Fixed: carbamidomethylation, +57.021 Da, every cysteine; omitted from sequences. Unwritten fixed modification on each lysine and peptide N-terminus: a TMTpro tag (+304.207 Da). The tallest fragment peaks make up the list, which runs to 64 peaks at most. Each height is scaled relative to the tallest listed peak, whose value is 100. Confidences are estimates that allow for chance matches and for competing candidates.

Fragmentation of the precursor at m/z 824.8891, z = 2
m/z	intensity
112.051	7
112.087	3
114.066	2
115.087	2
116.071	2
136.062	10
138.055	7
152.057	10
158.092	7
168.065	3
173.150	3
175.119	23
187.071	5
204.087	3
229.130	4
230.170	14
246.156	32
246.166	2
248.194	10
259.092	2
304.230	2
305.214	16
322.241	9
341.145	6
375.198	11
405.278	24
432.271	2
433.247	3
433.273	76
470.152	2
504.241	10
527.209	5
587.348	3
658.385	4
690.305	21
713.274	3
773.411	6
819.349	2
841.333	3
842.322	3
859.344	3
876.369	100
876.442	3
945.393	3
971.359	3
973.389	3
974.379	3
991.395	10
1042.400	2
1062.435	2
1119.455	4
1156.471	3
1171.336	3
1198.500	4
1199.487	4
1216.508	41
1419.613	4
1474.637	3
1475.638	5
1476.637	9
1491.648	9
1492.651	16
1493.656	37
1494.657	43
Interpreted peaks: 175.119 y1, 246.156 y2, 375.198 y3, 504.241 y4, 690.305 y6, 819.349 y7, 876.369 y8, 991.395 y9, 1062.435 y10, 1119.455 y11, 1216.508 y12, 433.273 b1, 587.348 b3, 658.385 b4, 773.411 b5, 158.092 y1-NH3, 229.130 y2-NH3, 859.344 y8-NH3, 973.389 y9-H2O, 1198.500 y12-H2O, 1199.487 y12-NH3, 405.278 a1, 187.071 AN[Deamidated] internal, 259.092 EE internal, 341.145 PGAN[Deamidated] internal, 527.209 PGAN[Deamidated]GE internal, 112.087 imm(R-NH3), 305.214 tag ion
Proposed peptide: QPGAN[Deamidated]GEGEEEAR
Posterior probability: 99%
Other candidates: none
Chemical formula: C60[13C]7H106N18[15N]2O28 | Calculated monoisotopic mass: 1647.7661 Da | Mass error: -1.5 ppm | Matched intensity: 64% | From protein: Rabankyrin-5 (ANKFY1, Q9P2R3) | Residues: 756-768 | Species: Homo sapiens | Precursor neutral mass: 1647.764 Da

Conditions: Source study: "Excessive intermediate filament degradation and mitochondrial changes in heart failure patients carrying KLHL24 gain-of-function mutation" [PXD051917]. The sample derives from Homo sapiens. Proteins were digested with trypsin. Mass spectrometer: Orbitrap Exploris 480. Fragmentation method: HCD.